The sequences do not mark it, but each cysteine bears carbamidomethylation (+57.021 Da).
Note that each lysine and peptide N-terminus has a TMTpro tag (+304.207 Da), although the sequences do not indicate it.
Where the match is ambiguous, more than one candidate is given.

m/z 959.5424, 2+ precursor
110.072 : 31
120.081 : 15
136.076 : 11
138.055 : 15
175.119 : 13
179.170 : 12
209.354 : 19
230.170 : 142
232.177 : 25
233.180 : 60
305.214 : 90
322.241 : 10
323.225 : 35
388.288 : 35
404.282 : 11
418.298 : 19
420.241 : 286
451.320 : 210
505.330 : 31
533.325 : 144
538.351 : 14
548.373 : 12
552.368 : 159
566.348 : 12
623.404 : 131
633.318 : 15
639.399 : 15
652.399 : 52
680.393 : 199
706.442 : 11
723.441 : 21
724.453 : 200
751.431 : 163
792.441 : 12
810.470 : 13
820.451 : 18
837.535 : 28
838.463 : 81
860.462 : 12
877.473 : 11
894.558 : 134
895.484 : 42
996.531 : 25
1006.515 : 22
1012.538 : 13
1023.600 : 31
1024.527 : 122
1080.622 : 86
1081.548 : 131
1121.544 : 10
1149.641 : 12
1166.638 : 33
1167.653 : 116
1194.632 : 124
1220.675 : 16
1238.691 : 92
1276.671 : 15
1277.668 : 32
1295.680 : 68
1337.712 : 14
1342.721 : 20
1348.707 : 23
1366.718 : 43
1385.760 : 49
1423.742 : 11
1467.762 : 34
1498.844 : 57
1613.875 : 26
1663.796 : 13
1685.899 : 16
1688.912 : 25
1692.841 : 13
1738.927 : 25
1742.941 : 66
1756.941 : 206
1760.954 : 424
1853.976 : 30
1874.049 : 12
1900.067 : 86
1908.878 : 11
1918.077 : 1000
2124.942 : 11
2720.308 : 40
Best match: N(+0.98)LFASGEGITATK
Conf.: 99%
Alternative assignments: none found
Mods: deamidation on N1
Theoretical neutral mass: 1917.0704 Da
Error: -0.1 ppm
Intensity explained: 72%
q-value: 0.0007
From protein: Myomesin-1-like (LOC103061972, A0A9F2QWU4)
Position in protein: 197-209
Residues the ladder does not order: none
Annotated peaks:
451.320	y1
552.368	y2
623.404	y3
724.453	y4
837.535	y5
894.558	y6
1023.600	y7
1080.622	y8
1167.653	y9
1238.691	y10
1385.760	y11
1498.844	y12
420.241	b1
533.325	b2
680.393	b3
751.431	b4
838.463	b5
895.484	b6
1024.527	b7
1081.548	b8
1194.632	b9
1295.680	b10
1366.718	b11
1467.762	b12
706.442	y4-H2O
1149.641	y9-H2O
1220.675	y10-H2O
820.451	b5-H2O
877.473	b6-H2O
1006.515	b7-H2O
1277.668	b10-H2O
1348.707	b11-H2O
505.330	a2
652.399	a3
723.441	a4
810.470	a5
996.531	a7
1166.638	a9
1918.077	prec
120.081	imm(F)
305.214	cleaved tag

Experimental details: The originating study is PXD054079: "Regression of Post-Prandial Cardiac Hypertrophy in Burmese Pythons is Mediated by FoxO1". Biological source: Python bivittatus. Experimental condition: material: heart ventricle tissue; mixed: pooled feeding timepoints (TMT multiplex). Enzymatic digestion was performed using trypsin. Run on Q Exactive HF-X. Processing: isotope clusters collapsed and converted to charge 1; other peaks left as measured.